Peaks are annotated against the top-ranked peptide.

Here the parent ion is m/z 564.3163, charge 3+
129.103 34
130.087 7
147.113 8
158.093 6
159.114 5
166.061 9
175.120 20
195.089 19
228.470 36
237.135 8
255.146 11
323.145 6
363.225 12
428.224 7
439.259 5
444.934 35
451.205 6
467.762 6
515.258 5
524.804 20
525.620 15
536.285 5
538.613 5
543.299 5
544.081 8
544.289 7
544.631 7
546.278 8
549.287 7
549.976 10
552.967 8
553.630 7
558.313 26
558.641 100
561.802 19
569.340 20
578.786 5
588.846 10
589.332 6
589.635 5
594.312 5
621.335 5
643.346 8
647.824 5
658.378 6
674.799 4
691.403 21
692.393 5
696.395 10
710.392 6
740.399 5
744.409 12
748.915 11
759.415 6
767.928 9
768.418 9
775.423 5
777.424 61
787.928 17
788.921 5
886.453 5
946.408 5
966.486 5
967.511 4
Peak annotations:
y(1)	175.12
y(5)	569.34
y(6) 2+	363.23
y(9) 2+	524.80
y(10) 2+	588.85
b(5)	515.26
b(6)	643.35
b(7)	740.40
b(9)	966.49
b(10) 2+	561.80
b(13) 2+	710.39
y(1)-NH3	158.09
y(2)-NH3	255.15
y(8)-NH3 2+	467.76
y(11)-NH3 2+	658.38
y(13)-NH3 2+	744.41
y(14)-NH3 2+	787.93
a(2)	159.11
precursor-H2O 3+	558.31
precursor-NH3 3+	558.64
Shortlist:
- VSGDRKPPERPTVPR, 99%
PTMs: none
Formula: C72H123N25O22
Mass error: -0.2 ppm
Share of listed intensity explained: 41%
Bond coverage: 7 of 14
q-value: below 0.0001
Protein match: Zinc finger protein 41 homolog (ZFP41, Q8N8Y5)
Position in protein: 30-44
Species: Homo sapiens
Neutral mass: 1689.927 Da
Order taken from the database: V1-R5, P8-E9, P11-V13

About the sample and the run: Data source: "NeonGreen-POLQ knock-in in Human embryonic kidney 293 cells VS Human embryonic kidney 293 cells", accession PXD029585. The sample material stems from Homo sapiens. Experimental condition: strain: HEK-293T; material: nuclear extract; extract: mNeonGreen-Trap immunoprecipitation. The enzyme used for digestion was trypsin. How were the spectra acquired? On Orbitrap Exploris 480, using HCD.